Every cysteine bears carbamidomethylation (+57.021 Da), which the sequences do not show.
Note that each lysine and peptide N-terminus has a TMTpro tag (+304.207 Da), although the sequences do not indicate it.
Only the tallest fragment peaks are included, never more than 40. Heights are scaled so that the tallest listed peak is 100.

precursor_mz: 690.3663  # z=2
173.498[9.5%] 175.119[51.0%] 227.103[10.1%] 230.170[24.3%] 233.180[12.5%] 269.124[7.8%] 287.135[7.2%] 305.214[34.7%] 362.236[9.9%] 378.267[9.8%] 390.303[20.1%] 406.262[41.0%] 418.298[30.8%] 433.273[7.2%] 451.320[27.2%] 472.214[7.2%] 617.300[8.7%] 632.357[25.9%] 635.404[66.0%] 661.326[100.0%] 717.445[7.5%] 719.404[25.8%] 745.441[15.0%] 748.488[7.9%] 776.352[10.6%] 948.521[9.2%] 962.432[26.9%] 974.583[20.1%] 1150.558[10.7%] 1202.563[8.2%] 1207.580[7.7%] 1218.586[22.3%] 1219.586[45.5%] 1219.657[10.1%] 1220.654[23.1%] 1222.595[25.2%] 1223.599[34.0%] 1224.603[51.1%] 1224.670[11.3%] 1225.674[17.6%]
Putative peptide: IWDTAGQER, probability 0.65; LWDTAGQER, probability 0.30
I/L variants: identical fragment masses.
Observed mass: 1378.718 Da
Identified fragments for the first candidate:
173.498[9.5%] [?] 175.119[51.0%] [y1] 227.103[10.1%] [?] 230.170[24.3%] [?] 233.180[12.5%] [?] 269.124[7.8%] [?] 287.135[7.2%] [y2-NH3] 305.214[34.7%] [tag ion] 362.236[9.9%] [?] 378.267[9.8%] [?] 390.303[20.1%] [a1] 406.262[41.0%] [?] 418.298[30.8%] [b1] 433.273[7.2%] [?] 451.320[27.2%] [?] 472.214[7.2%] [y4-NH3] 617.300[8.7%] [?] 632.357[25.9%] [?] 635.404[66.0%] [?] 661.326[100.0%] [y6] 717.445[7.5%] [?] 719.404[25.8%] [b3] 745.441[15.0%] [?] 748.488[7.9%] [?] 776.352[10.6%] [y7] 948.521[9.2%] [?] 962.432[26.9%] [y8] 974.583[20.1%] [?] 1150.558[10.7%] [?] 1202.563[8.2%] [?] 1207.580[7.7%] [?] 1218.586[22.3%] [?] 1219.586[45.5%] [?] 1219.657[10.1%] [?] 1220.654[23.1%] [?] 1222.595[25.2%] [?] 1223.599[34.0%] [?] 1224.603[51.1%] [?] 1224.670[11.3%] [?] 1225.674[17.6%] [?]

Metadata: This sample is of Rattus norvegicus origin. Experimental condition: material: whole brain. Proteins were subjected to digestion with trypsin. The spectra come from Orbitrap Fusion, and fragmentation was by HCD.